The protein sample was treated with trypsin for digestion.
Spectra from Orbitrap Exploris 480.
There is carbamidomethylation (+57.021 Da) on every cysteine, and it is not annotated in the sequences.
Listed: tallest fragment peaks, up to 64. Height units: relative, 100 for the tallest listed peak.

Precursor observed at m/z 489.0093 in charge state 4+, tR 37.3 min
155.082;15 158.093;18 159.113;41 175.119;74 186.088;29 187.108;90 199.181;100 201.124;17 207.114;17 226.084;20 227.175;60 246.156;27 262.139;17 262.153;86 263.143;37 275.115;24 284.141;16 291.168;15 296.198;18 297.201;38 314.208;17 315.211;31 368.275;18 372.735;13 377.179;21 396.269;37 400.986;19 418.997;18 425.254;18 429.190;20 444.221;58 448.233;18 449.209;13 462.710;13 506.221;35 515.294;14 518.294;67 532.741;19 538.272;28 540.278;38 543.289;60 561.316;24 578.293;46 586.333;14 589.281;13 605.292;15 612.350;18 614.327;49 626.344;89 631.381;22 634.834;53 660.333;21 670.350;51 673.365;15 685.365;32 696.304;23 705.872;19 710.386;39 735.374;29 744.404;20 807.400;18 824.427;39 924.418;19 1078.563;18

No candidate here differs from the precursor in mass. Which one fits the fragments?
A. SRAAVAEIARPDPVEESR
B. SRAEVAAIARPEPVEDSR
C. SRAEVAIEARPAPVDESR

Option B, SRAEVAAIARPEPVEDSR. Matches (b and y ions) = 6 for A, 15 for B and 11 for C.

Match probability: 99%
Identified fragments:
  158.093 b3++
  175.119 y1
  262.153 y2
  263.143 b5-H2O++
  377.179 y3
  444.221 b4
  506.221 y4
  515.294 a5
  543.289 b5
  578.293 y10++
  586.333 a6
  605.292 y5
  614.327 b6
  626.344 b12++
  634.834 y11++
  670.350 y12++
  685.365 b7
  705.872 y13++